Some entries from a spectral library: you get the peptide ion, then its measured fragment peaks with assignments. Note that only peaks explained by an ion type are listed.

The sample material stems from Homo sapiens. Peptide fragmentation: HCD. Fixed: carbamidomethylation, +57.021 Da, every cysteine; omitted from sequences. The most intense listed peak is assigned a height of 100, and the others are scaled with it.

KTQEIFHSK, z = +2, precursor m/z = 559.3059
  129.102/100 "y1-H2O"
  989.504/49 "y8"
  234.145/31 "y2"
  371.202/25 "y3"
  110.071/25 "imm(H)"
  888.457/23 "y7"
  760.396/17 "y6"
  518.271/14 "y4"
  971.488/13 "b8"
  884.462/13 "b7"
  871.431/12 "y7-NH3"
  747.403/10 "b6"
  147.113/10 "y1"
  216.135/10 "y2-H2O"
  631.356/10 "y5"
  442.736/9 "b7(2+)"
  101.108/9 "a1"
  486.246/5 "b8(2+)"
  353.191/5 "y3-H2O"
  495.758/5 "y8(2+) 13C"
  600.336/4 "b5"
  230.150/4 "b2"
  856.470/4 "a7"
  495.258/4 "y8(2+)"
  225.099/4 "internal HS"
  742.381/4 "y6-H2O"
  130.086/4 "y1-NH3"
Confidence: 99%